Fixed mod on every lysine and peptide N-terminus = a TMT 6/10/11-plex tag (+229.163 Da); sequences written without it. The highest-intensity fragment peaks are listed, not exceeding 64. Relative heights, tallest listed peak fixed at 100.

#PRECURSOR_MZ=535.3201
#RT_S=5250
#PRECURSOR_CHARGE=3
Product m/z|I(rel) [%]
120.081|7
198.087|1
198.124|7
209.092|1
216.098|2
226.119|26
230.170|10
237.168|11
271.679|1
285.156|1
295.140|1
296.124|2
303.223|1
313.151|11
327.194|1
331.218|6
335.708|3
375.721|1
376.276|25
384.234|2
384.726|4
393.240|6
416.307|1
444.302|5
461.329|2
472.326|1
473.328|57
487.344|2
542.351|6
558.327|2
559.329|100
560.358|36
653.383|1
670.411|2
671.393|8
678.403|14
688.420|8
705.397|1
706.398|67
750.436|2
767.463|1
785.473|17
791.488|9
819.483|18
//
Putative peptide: TLDFIPQSPK
Estimated confidence: almost certain
Next best: none
Elemental formula: C69[13C]8H124N14[15N]2O20
Error: -0.1 ppm
Matched intensity: 97%
Bond coverage: 9 of 9
Matched peaks: b3 = 559.329, b4 = 706.398, y2 = 473.328, y3 = 560.358, PQ internal = 226.119, y1 = 376.276, b5 = 819.483, y5 = 785.473, a4 = 678.403, y2 2+ = 237.168, PQS internal = 313.151, intact tag = 230.170, a5 = 791.488, y4-NH3 = 671.393, y4 = 688.420, PQ-CO internal = 198.124, immonium F = 120.081, y5 2+ = 393.240, b1 = 331.218, y3-H2O = 542.351, b2 = 444.302, y5-NH3 2+ = 384.726, y4-H2O 2+ = 335.708, QS internal = 216.098, y4-H2O = 670.411, y5-H2O 2+ = 384.234, a1 = 303.223, y5-H2O = 767.463, a2 = 416.307, y3-H2O 2+ = 271.679, QS-H2O internal = 198.087, PQS-H2O internal = 295.140

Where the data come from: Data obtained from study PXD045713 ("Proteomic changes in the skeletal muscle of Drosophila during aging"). The analysed material came from Drosophila melanogaster. The proteins were cleaved with trypsin. Recorded with HCD fragmentation (instrument: Orbitrap Fusion).